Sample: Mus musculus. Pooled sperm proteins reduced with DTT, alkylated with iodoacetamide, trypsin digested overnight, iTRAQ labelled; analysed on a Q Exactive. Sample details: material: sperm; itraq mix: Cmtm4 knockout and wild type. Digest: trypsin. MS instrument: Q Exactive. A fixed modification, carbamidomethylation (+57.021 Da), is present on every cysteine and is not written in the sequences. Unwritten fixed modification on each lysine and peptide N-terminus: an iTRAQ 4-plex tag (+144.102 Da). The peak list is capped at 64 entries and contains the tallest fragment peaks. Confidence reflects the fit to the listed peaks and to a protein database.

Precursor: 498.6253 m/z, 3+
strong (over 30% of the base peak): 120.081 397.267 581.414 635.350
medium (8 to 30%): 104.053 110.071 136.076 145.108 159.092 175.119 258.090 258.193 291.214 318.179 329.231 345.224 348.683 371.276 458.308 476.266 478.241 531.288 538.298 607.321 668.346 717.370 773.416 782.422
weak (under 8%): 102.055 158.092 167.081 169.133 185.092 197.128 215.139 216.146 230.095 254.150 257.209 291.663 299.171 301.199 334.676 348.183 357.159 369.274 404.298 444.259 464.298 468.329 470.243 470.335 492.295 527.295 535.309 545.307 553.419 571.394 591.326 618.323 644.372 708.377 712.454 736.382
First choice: ILPIMFPSLYR, 99%
Formula: C70[13C]3H116N15[15N]O15S
Theoretical neutral mass: 1492.8598 Da
Error: -3.8 ppm
Matched intensity: 48%
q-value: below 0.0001
Taxon: Mus musculus
Neutral mass: 1492.854 Da
Fragment assignments:
104.053: M immonium
120.081: F immonium
136.076: Y immonium
145.108: tag ion
158.092: y1-NH3
167.081: PS-H2O internal
175.119: y1
185.092: PS internal
258.193: b1
318.179: y5++
371.276: b2
468.329: b3
538.298: y4
553.419: a4
581.414: b4
618.323: y5-NH3
635.350: y5
712.454: b5
782.422: y6